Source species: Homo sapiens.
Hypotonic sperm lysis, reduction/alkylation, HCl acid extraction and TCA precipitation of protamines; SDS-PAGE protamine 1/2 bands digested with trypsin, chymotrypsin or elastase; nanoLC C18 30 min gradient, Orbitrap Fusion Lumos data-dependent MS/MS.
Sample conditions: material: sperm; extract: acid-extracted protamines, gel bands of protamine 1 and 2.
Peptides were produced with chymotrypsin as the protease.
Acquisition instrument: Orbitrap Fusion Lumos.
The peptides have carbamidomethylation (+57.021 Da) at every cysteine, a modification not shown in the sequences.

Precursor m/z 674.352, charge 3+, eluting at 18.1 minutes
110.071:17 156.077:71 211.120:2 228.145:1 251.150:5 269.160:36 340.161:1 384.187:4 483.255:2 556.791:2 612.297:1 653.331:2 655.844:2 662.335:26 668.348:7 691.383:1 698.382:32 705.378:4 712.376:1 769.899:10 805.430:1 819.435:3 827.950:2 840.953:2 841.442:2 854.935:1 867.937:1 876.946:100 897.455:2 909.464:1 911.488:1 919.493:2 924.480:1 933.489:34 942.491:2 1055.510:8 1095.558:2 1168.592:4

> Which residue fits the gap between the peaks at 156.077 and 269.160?
The distance between the peaks is 113.083, which fits the residue mass of leucine or isoleucine (L/I), 113.084.

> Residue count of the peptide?
A total of 18 residues.

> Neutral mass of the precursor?
2020.034 Da. Working: subtract the proton mass 1.00728 from the m/z, then multiply by 3.

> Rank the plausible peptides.
AREILDSRGNPTVEVDLH 0.99

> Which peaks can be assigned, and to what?
b16^2 876.946 | y1 156.077 | y2 269.160 | b17^2 933.489 | b6 698.382 | y12^2 662.335 | H immonium 110.071 | b14^2 769.899 | p-18^3 668.348 | y2-18 251.150 | b13^2 705.378 | y3 384.187 | b15^2 819.435 | y12-18^2 653.331 | y4 483.255 | b2-17 211.120 | b12^2 655.844 | b10^2 556.791 | b10-17 1095.558 | y16^2 897.455 | y5 612.297 | y8 909.464 | b2 228.145 | b3-17 340.161 | b16-18^2 867.937 | b8-17 924.480

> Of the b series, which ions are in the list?
b2, b6, b10, b12, b13, b14, b15, b16 and b17.